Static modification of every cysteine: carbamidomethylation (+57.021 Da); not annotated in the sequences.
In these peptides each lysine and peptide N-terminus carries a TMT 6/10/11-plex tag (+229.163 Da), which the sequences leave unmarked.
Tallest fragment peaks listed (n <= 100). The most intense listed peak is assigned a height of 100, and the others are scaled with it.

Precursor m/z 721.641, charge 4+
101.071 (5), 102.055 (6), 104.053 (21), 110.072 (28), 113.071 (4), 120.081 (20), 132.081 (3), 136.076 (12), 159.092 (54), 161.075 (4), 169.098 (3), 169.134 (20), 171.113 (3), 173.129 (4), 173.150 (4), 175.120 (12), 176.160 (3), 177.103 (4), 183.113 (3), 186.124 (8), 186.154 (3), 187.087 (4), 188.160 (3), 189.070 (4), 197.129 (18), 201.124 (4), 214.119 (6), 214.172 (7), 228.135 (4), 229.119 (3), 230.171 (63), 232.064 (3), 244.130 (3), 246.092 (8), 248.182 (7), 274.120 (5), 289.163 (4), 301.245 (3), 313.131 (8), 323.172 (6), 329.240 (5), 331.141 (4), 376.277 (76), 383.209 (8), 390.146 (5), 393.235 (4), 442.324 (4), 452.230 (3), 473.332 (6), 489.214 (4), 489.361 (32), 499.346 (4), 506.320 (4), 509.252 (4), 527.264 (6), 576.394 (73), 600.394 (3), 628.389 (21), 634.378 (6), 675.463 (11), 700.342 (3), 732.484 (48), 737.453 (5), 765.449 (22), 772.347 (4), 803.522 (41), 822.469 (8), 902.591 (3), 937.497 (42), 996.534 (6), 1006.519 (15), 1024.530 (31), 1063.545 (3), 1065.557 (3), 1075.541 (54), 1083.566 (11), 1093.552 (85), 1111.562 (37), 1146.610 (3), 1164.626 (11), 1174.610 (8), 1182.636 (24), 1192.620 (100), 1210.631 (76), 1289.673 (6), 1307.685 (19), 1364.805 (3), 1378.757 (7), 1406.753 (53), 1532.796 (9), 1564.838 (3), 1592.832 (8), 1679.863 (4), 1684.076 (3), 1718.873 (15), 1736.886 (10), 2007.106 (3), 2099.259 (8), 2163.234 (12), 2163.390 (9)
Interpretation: VLGEHGDSSVPVWSGMNVAGVSLK
Reliability: 0.99
Alternatives: n/a
Mods: only the fixed ones | Chemical formula: C122[13C]8H209N31[15N]2O38S | Calculated mass: 2882.5366 Da | Matched intensity: 81% | Bonds covered: 22 of 23 | Protein: L-lactate dehydrogenase A chain (LDHA, P00338) | Taxon: Homo sapiens | Cleavage: one end was not made by the enzyme | Order taken from the database: M16-N17
Fragment matches:
102.06: imm. E
104.05: imm. M
110.07: imm. H
159.09: imm. W
161.08: GM-CO internal
169.13: VP-CO internal
171.11: LG internal
173.13: SL-CO internal
183.11: SL-H2O internal
186.12: NV-CO internal
189.07: GM internal
197.13: VP internal
201.12: SL internal
214.12: NV internal
228.14: VAG internal
230.17: intact tag
244.13: GVS internal
246.09: MN internal
274.12: WS internal
301.25: a1
313.13: WSG-H2O internal
329.24: b1
331.14: WSG internal
376.28: y1
383.21: PVW internal
390.15: SGMN internal
442.32: b2
489.36: y2
499.35: b3
527.26: PVWSG internal
576.39: y3
600.39: a4
628.39: b4
675.46: y4
732.48: y5
737.45: a5
765.45: b5
803.52: y6
822.47: b6
902.59: y7
937.50: b7
996.53: a8
1006.52: b8-H2O
1024.53: b8
1083.57: a9
1093.55: b9-H2O
1111.56: b9
1182.64: a10
1192.62: b10-H2O
1210.63: b10
1289.67: b11-H2O
1307.69: b11
1378.76: a12
1406.75: b12
1564.84: a13
1592.83: b13
1679.86: b14
1718.87: b15-H2O
1736.89: b15

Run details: Source organism: Homo sapiens. Digestion: trypsin. Source instrument: Q Exactive HF-X. The software merged each recognised isotope cluster into one peak at charge 1.